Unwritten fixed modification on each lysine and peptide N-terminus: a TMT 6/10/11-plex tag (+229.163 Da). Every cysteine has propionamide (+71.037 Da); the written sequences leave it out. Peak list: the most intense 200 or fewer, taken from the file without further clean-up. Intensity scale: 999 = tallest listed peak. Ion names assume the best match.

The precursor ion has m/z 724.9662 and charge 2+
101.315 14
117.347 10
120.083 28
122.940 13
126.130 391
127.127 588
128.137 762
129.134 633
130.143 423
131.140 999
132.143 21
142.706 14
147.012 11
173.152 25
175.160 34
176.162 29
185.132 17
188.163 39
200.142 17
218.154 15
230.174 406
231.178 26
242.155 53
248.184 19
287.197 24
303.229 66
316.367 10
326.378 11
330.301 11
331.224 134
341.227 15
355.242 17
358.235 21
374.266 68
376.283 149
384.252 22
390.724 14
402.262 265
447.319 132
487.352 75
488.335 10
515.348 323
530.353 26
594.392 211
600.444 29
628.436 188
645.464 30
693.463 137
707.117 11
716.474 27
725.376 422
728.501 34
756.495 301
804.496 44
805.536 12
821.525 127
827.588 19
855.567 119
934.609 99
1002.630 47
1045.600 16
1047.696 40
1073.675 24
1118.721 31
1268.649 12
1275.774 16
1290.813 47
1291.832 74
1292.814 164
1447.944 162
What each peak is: 376.283 [y(1)] | 447.319 [y(2)] | 594.392 [y(3)] | 693.463 [y(4)] | 821.525 [y(5)] | 934.609 [y(6)] | 1047.696 [y(7)] | 331.224 [b(1)] | 402.262 [b(2)] | 515.348 [b(3)] | 628.436 [b(4)] | 756.495 [b(5)] | 855.567 [b(6)] | 1002.630 [b(7)] | 1073.675 [b(8)] | 804.496 [y(5)-NH3] | 384.252 [b(2)-H2O] | 303.229 [a(1)] | 374.266 [a(2)] | 487.352 [a(3)] | 728.501 [a(5)] | 185.132 [AL internal] | 242.155 [LQ internal] | 341.227 [LQV internal] | 355.242 [LLQ internal] | 120.083 [immonium F] | 230.174 [whole tag] | 126.130 [tag reporter] | 127.127 [tag reporter] | 128.137 [tag reporter] | 129.134 [tag reporter] | 130.143 [tag reporter] | 131.140 [tag reporter] | 132.143 [tag reporter M+1] | 231.178 [whole tag M+1]
Candidate: TALLQVFAK, 99%
Mods: only the fixed ones | Molecular formula: C63[13C]8H119N13[15N]2O16 | Explained intensity: 83% | Cleavages seen: 8 of 8 | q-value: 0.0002 | Source protein: Rho-related GTP-binding protein RhoN (Rnd2, Q9QYM5) | Organism: Mus musculus | Observed mass: 1447.918 Da | Order taken from the database: none

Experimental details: The biological material was derived from Mus musculus. The study asks how loss of fatty acid 2-hydroxylase (FA2H), the cause of spastic paraplegia 35, changes the protein make-up of central nervous system myelin. Brain myelin from wild-type and FA2H knockout mice aged 6, 13 and 17 months was compared by TMT-labelled quantitative proteomics. Experimental condition: material: brain myelin; mixed conditions: wild type and FA2H knockout at 6, 13 and 17 months. The peptides result from digestion with trypsin. Spectrometer: LTQ Orbitrap Velos. Note that fragments of known charge are reported as if singly charged.